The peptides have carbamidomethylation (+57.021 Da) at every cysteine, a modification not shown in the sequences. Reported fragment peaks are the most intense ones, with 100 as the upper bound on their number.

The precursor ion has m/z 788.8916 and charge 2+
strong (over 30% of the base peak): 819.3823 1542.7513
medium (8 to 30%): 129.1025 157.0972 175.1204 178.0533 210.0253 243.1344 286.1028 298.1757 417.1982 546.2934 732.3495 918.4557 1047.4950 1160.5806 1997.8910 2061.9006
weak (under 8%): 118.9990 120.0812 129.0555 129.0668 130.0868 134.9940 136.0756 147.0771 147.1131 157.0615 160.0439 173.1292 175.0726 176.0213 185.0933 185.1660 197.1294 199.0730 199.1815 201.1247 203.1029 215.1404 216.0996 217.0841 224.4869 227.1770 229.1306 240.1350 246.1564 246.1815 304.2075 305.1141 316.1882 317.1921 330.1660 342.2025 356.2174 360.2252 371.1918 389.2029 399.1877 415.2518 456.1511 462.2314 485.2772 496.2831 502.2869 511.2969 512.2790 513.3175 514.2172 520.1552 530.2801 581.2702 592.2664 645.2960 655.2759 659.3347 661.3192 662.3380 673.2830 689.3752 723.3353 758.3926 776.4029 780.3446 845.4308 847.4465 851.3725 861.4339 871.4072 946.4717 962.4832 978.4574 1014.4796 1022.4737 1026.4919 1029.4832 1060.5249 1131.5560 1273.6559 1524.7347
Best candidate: SSEILEVSADGENVK - 0.99
Molecular formula: C65H109N17O28
Calculated monoisotopic mass: 1575.7628 Da
Error: +3.7 ppm
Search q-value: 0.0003
Protein match: La protein homolog (LHP1, P33399)
Residues: 89-103
Precursor neutral mass: 1575.769 Da
Annotated peaks:
| m/z | ion |
|---|---|
| 147.1131 | y1 |
| 246.1815 | y2 |
| 360.2252 | y3 |
| 546.2934 | y5 |
| 661.3192 | y6 |
| 732.3495 | y7 |
| 819.3823 | y8 |
| 918.4557 | y9 |
| 1047.4950 | y10 |
| 1160.5806 | y11 |
| 1273.6559 | y12 |
| 175.0726 | b2 |
| 417.1982 | b4 |
| 530.2801 | b5 |
| 659.3347 | b6 |
| 758.3926 | b7 |
| 845.4308 | b8 |
| 129.1025 | y1-H2O |
| 130.0868 | y1-NH3 |
| 1029.4832 | y10-H2O |
| 157.0615 | b2-H2O |
| 286.1028 | b3-H2O |
| 399.1877 | b4-H2O |
| 512.2790 | b5-H2O |
| 147.0771 | a2 |
| 389.2029 | a4 |
| 502.2869 | a5 |
| 330.1660 | internal SEI |
| 342.2025 | internal LEV |
| 356.2174 | internal EIL |

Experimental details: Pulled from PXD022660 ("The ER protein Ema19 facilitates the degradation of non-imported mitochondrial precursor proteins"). The study covers Chlamydomonas reinhardtii and Saccharomyces cerevisiae. Recorded for this sample: material: cell lysate; medium: full medium with 2% glucose; extract: GFP-Trap co-immunoprecipitation, on-bead tryptic digest. Proteins were subjected to digestion with trypsin. The instrument in this experiment was Q Exactive HF. Fragment peaks have been charge-reduced to 1+ wherever their charge could be determined.